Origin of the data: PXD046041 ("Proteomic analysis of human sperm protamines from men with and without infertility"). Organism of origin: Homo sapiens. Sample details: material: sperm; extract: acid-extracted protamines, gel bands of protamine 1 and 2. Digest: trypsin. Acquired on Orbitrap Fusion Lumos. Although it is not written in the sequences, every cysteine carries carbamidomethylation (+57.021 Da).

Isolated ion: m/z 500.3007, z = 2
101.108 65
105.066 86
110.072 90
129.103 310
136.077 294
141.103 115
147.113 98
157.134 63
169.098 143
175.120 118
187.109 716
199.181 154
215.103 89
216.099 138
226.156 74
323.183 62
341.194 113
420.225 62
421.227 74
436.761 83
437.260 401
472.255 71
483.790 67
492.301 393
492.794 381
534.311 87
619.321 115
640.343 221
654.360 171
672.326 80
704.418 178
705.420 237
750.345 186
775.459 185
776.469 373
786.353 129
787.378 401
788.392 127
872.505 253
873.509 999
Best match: KPAGLISASR 0.90
Formula: C43H78N14O13
Precursor error: -0.4 ppm
Share of listed intensity explained: 4%
Bond coverage: 3 of 9
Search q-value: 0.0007
Taxon: Homo sapiens
Order taken from the database: K1-P2, A3-I6, S7-S9
Fragment matches: y1 175.120, b2 226.156, a1 101.108, y4 420.225